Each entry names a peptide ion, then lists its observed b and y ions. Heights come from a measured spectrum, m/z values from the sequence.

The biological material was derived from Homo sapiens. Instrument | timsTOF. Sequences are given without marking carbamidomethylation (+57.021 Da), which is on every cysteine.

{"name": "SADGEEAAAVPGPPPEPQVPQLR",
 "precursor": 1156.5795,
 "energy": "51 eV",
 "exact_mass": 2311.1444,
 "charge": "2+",
 "peaks": [[513.314, 27, "y4"], [589.210, 54, "b6"], [731.284, 75, "b8"], [802.321, 50, "b9"], [837.494, 69, "y7"], [901.390, 100, "b10"], [1411.769, 51, "y13"]]}

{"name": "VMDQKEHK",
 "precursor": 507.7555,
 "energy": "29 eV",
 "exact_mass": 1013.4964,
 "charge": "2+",
 "peaks": [[284.172, 100, "y2"], [413.214, 53, "y3"], [784.395, 36, "y6"], [868.398, 55, "b7"], [915.435, 51, "y7"]]}

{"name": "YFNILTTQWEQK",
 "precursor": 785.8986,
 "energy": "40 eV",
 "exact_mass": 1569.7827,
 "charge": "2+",
 "peaks": [[275.171, 59, "y2"], [311.139, 100, "b2"], [425.182, 94, "b3"], [538.266, 46, "b4"], [590.293, 87, "y4"], [651.350, 76, "b5"], [718.352, 69, "y5"], [752.398, 60, "b6"], [819.400, 76, "y6"], [920.447, 87, "y7"], [981.504, 13, "b8"], [1033.531, 81, "y8"], [1260.658, 52, "y10"]]}

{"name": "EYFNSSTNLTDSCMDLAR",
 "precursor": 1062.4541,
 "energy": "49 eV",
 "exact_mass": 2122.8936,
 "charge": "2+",
 "peaks": [[474.267, 9, "y4"], [605.308, 100, "y5"], [728.289, 98, "b6"], [765.338, 58, "y6"], [829.336, 44, "b7"], [967.397, 78, "y8"], [1068.445, 63, "y9"]]}

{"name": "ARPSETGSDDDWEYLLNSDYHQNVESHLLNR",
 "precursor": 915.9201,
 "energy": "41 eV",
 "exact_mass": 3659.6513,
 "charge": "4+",
 "peaks": [[228.146, 7, "b2"], [508.718, 45, "b10(2+)"], [515.330, 19, "y4"], [541.273, 28, "b5"], [566.231, 44, "b11(2+)"], [642.321, 30, "b6"], [659.271, 80, "b12(2+)"], [699.342, 26, "b7"], [723.792, 65, "b13(2+)"], [739.421, 84, "y6"], [786.374, 53, "b8"], [805.324, 100, "b14(2+)"], [856.411, 51, "y14(2+)"], [861.866, 98, "b15(2+)"], [868.464, 20, "y7"], [901.401, 29, "b9"], [913.432, 95, "y15(2+)"], [918.408, 55, "b16(2+)"], [967.532, 20, "y8"], [969.974, 46, "y16(2+)"], [1016.428, 78, "b10"], [1026.516, 62, "y17(2+)"], [1108.048, 54, "y18(2+)"], [1131.455, 42, "b11"], [1172.569, 34, "y19(2+)"], [1209.633, 31, "y10"], [1290.549, 48, "b22(2+)"]]}

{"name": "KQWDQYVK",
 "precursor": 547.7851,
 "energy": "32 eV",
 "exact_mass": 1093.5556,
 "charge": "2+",
 "peaks": [[257.161, 44, "b2"], [409.245, 67, "y3"], [443.240, 89, "b3"], [537.303, 100, "y4"], [558.267, 94, "b4"], [652.330, 32, "y5"], [686.326, 65, "b5"], [838.409, 49, "y6"], [849.389, 99, "b6"], [966.468, 67, "y7"]]}